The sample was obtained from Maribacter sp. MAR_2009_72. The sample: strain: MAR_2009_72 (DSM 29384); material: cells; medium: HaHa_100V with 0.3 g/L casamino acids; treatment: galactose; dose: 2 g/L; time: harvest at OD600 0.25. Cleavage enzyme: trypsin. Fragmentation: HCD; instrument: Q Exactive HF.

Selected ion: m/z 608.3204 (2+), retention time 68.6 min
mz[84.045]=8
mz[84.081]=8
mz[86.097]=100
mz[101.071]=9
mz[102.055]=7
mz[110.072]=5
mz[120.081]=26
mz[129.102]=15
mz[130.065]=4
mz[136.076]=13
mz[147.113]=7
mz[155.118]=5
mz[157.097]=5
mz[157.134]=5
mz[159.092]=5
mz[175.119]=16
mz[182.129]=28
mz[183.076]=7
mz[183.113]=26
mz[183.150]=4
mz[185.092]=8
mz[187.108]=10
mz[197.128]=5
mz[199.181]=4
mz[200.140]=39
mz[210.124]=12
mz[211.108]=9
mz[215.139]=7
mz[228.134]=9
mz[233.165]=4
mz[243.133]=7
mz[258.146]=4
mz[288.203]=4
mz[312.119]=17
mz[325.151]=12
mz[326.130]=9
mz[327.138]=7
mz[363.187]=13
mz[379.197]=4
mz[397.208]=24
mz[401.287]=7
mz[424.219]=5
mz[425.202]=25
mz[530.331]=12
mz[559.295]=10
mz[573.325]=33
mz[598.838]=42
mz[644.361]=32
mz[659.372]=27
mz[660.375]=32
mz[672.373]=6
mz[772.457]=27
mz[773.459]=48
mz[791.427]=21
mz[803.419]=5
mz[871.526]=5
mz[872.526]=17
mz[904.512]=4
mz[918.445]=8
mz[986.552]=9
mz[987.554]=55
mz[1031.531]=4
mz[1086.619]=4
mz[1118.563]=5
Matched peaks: 147.113 is y1; 363.187 is y3; 573.325 is y5; 644.361 is y6; 791.427 is y7; 904.512 is y8; 183.076 is b2; 312.119 is b3; 425.202 is b4; 129.102 is y1-H2O; 258.146 is y2-H2O; 84.045 is a1; 397.208 is a4; 84.081 is imm. K-NH3; 86.097 is imm. L/I; 101.071 is imm. Q; 102.055 is imm. E; 120.081 is imm. F
Likeliest peptide: (pyro)-QAELFAPISEK
Chance of being right: 0.90
Formula: C56H86N12O18
Theoretical neutral mass: 1214.6183 Da
Share of listed intensity explained: 38%
Bonds covered: 7 of 10
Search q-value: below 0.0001
Measured neutral mass: 1214.626 Da
Order not shown by the fragments: Q1-A2, P7-I8, S9-E10
Likely also present: QVDVIEEILR (2+, m/z 607.34): 175.119 is y1; 228.134 is b2; 288.203 is y2; 401.287 is y3; 530.331 is y4; 659.372 is y5; 772.457 is y6; 871.526 is y7; 986.552 is y8